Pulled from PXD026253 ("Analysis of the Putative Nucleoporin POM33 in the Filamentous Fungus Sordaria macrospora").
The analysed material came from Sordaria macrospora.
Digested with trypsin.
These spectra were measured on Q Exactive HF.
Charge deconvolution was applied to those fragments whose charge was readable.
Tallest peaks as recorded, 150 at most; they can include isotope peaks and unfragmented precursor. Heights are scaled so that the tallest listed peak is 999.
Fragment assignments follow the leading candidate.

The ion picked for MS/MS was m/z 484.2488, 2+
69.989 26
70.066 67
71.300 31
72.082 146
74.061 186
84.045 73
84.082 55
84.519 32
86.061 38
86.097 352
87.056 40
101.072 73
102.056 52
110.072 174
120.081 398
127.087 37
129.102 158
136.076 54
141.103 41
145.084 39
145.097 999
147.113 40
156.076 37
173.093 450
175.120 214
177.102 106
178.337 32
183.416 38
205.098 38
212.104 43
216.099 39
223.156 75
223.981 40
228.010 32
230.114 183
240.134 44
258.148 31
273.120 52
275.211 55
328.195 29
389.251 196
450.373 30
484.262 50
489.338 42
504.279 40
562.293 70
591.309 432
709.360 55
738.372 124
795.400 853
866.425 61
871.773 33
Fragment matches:
* 74.061 = a1+
* 86.097 = immonium L/I
* 120.081 = immonium F
* 145.097 = a2+
* 173.093 = b2+
* 175.120 = y1+
* 177.102 = internal GF-CO
* 205.098 = internal GF
* 212.104 = b3-H2O+
* 230.114 = b3+
* 389.251 = y3+
* 504.279 = y4+
* 591.309 = y5+
* 738.372 = y6+
* 795.400 = y7+
* 866.425 = y8+
Candidate peptides:
1. TAGFSDTIR [90%]
Modified residues: none
Molecular formula: C41H66N12O15
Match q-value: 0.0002
Source protein: Nitronate monooxygenase domain-containing protein (SMACR_01661, A0A8S9A171)
Species: Sordaria macrospora